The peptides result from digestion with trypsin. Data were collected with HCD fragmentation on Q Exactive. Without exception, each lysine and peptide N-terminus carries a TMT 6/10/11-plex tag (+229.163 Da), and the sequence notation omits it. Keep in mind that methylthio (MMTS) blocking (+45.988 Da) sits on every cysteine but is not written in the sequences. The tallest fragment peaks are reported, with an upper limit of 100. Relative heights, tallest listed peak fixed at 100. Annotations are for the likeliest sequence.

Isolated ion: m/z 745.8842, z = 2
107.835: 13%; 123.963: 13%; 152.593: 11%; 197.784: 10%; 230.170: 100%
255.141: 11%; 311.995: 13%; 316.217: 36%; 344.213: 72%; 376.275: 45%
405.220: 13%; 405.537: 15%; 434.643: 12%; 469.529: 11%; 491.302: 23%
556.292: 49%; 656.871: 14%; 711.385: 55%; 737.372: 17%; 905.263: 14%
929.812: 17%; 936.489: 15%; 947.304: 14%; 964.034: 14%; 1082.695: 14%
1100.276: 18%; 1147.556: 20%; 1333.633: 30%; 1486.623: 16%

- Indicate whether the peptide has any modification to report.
  No, nothing to report.

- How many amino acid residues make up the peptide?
  9 residues in total.

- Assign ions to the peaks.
  230.170: intact tag
316.217: a1
344.213: b1
376.275: y1
491.302: y2
556.292: b3
711.385: y4
737.372: precursor-17^2
1147.556: y8

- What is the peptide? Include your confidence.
  NPDSHGYDK
Chance of being right: 98%